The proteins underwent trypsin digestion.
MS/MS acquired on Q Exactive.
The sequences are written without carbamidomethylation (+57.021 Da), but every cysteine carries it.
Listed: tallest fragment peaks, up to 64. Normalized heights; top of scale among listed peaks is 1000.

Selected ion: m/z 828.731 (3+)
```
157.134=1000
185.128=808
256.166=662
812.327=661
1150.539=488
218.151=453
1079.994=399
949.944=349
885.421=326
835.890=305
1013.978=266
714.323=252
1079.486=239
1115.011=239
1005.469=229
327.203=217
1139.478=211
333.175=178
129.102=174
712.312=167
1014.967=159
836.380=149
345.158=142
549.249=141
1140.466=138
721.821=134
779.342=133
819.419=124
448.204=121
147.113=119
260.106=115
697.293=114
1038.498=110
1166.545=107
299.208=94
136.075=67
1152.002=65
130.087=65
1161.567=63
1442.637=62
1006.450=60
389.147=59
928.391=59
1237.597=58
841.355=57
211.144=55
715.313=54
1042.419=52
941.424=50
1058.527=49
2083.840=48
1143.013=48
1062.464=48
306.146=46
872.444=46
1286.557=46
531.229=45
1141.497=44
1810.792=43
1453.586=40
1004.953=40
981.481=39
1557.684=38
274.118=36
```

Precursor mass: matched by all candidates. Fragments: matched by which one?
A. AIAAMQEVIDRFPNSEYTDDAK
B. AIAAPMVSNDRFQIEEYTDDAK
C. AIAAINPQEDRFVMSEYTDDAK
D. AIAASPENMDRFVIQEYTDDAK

A
Ion types: b and y; matched: 25 for A, 13 for B, 14 for C and 14 for D.

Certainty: very high, 99%
Peak annotations: {"129.102": "y1-H2O", "130.087": "y1-NH3", "136.075": "immonium Y", "147.113": "y1", "157.134": "a2", "185.128": "b2", "218.151": "y2", "256.166": "b3", "260.106": "internal MQ", "299.208": "a4", "327.203": "b4", "333.175": "y3", "389.147": "internal MQE", "448.204": "y4", "549.249": "y5", "712.312": "y6", "721.821": "y12²⁺", "779.342": "y13²⁺", "835.890": "y14²⁺", "841.355": "y7", "885.421": "y15²⁺", "928.391": "y8", "941.424": "y16-NH3²⁺", "949.944": "y16²⁺", "1004.953": "y17-H2O²⁺", "1005.469": "y17-NH3²⁺", "1013.978": "y17²⁺", "1042.419": "y9", "1079.486": "y18²⁺", "1079.994": "y18²⁺ iso1", "1115.011": "y19²⁺", "1139.478": "y10", "1150.539": "y20²⁺", "1286.557": "y11", "1442.637": "y12", "1557.684": "y13"}